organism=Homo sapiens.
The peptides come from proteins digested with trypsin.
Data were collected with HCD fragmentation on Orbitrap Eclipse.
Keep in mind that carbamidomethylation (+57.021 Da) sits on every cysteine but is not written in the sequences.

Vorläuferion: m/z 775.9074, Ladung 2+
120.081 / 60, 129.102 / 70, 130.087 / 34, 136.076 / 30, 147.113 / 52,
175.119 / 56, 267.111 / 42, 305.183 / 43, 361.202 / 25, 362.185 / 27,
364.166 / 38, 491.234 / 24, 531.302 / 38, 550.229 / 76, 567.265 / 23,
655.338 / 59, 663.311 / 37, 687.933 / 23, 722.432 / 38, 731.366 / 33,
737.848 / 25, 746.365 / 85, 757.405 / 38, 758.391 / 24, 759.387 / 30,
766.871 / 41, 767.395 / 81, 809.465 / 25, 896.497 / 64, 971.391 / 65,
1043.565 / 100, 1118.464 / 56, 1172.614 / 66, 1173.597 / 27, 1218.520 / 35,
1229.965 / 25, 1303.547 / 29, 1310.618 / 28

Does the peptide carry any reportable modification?
Nope.

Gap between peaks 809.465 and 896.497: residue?
The spacing of 87.032 matches serine (S), whose residue mass is 87.032.

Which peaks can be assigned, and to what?
y1 = 175.12, y6 = 722.43, y7 = 809.47, y8 = 896.50, y9 = 1043.57, y10 = 1172.61, y11(2+) = 655.34, b3-H2O = 361.20, b3-NH3 = 362.19, precursor-NH3(2+) = 767.40, Imm-F = 120.08

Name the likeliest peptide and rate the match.
QLHEFSSPSHLLR
Match confidence: 0.99

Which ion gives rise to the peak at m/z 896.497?
The ion y8 gives the peak at m/z 896.497; it corresponds to the last 8 residues (SSPSHLLR), charge 1+.

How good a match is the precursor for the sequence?
Since the calculated m/z is 775.9073, the error works out to +0.1 ppm.

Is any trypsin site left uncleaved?
None were missed.